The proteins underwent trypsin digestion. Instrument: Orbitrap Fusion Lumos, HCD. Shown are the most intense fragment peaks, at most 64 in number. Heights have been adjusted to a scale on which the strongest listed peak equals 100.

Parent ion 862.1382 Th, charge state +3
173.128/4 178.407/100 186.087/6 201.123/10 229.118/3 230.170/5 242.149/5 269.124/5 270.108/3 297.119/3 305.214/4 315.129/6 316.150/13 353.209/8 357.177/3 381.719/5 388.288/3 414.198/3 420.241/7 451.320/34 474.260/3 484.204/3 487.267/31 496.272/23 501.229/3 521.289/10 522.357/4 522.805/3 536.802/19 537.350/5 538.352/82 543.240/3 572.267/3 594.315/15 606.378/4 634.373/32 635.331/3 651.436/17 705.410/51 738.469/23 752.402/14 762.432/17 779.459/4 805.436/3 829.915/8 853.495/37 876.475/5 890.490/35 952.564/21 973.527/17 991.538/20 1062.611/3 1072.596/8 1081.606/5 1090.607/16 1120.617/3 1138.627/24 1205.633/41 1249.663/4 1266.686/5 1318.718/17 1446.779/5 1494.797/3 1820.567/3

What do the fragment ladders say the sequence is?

Since the precursor at m/z 862.1382 has charge 3+, its neutral mass is 2583.393 Da.

Start at 19.018 (water plus a proton) and follow the y series from the C-terminus:
y1 451.320: +432.302 = K(+304.21)
y2 538.352: +87.032 = S
y3 651.436: +113.084 = L/I
y4 738.469: +87.033 = S
y5 853.495: +115.026 = D
y6 952.564: +99.069 = V
y7 1081.606: +129.042 = E
y8 1138.627: +57.021 = G
y9 1266.686: +128.059 = Q
y11 1494.797: +228.111 = maybe D + L/I, or E + V, or M + P; order not shown
Intact peptide (MH+) less the final y ion: 1089.60 = a gap (residues unknown)

Take a proton (1.007) as the start and read the b series from the N-terminus:
b1 420.241: +419.234 = D with the terminal +304.21
b2 521.289: +101.048 = T
b3 634.373: +113.084 = L/I
b4 705.410: +71.037 = A
b5 762.432: +57.022 = G
b6 890.490: +128.058 = Q
b7 991.538: +101.048 = T
b8 1090.607: +99.069 = V
b9 1205.633: +115.026 = D
b10 1318.718: +113.085 = L/I
b11 1446.779: +128.061 = Q

(+304.21)-DTLAGQTVDLQGEVDSLSK(+304.21) matches; calculated mass 2583.389 Da. The masses do not tell L from I, so that choice is not read from the ladders.

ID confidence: 0.99
Peaks accounted for: 451.320 y1, 538.352 y2, 651.436 y3, 738.469 y4, 853.495 y5, 952.564 y6, 1081.606 y7, 1138.627 y8, 1266.686 y9, 1494.797 y11, 420.241 b1, 521.289 b2, 634.373 b3, 705.410 b4, 762.432 b5, 890.490 b6, 991.538 b7, 1090.607 b8, 1205.633 b9, 1318.718 b10, 1446.779 b11, 1120.617 y8-H2O, 1249.663 y9-NH3, 973.527 b7-H2O, 1072.596 b8-H2O, 606.378 a3, 1062.611 a8, 173.128 internal-TV-CO, 186.087 internal-GQ, 201.123 internal-TV, 229.118 internal-DL, 242.149 internal-LQ, 297.119 internal-QGE-H2O, 315.129 internal-QGE, 316.150 internal-TVD, 357.177 internal-DLQ, 414.198 internal-DLQG, 305.214 intact tag